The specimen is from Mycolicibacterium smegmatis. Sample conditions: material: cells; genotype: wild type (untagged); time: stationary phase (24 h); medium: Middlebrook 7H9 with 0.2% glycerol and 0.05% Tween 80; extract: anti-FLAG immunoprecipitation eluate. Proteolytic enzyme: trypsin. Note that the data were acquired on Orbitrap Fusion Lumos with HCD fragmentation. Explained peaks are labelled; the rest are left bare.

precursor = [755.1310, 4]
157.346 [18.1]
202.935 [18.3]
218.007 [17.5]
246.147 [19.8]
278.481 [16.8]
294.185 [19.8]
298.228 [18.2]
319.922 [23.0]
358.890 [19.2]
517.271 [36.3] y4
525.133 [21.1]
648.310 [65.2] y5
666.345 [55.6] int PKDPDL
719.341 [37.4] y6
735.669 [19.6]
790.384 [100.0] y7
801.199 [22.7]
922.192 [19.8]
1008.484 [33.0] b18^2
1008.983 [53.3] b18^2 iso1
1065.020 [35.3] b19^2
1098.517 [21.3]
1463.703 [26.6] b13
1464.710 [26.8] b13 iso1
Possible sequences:
1. SVHLTDWPEADVLPKDPDLVAAMDQVR | 90%
Elemental formula: C133H209N35O43S | Calculated mass: 3016.4964 Da | Precursor neutral mass: 3016.495 Da | Order not shown by the fragments: S1-L13, P14-D18, D24-R27